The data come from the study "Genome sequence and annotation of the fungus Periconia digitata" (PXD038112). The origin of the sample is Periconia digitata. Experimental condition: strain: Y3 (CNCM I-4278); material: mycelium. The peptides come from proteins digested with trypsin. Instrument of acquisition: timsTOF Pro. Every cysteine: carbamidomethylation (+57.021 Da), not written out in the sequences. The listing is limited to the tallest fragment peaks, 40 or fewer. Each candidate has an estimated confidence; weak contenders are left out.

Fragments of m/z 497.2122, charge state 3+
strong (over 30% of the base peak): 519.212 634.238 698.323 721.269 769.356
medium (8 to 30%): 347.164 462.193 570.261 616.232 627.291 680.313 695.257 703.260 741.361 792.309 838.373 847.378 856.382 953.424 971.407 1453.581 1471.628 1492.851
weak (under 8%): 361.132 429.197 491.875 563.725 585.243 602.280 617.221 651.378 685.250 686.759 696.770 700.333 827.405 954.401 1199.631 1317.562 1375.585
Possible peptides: {"N[Deamidated]GIHFGAASDGDGDR": "98%"}
Formula: C60H88N20O25; Theoretical neutral mass: 1488.6229 Da; Error: -5.5 ppm; Intensity explained: 83%; Backbone bonds with an ion: 9 of 14; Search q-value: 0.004
Fragment ions: 347.164 y3+; 361.132 y7++; 462.193 y4+; 519.212 y5+; 563.725 b12-NH3++; 570.261 b5+; 616.232 y6-H2O+; 617.221 y6-NH3+; 627.291 b6+; 634.238 y6+; 680.313 b7-H2O+; 698.323 b7+; 703.260 y7-H2O+; 721.269 y7+; 741.361 a8+; 769.356 b8+; 792.309 y8+; 838.373 b9-H2O+; 856.382 b9+; 953.424 b10-H2O+; 954.401 b10-NH3+; 971.407 b10+; 1317.562 y13+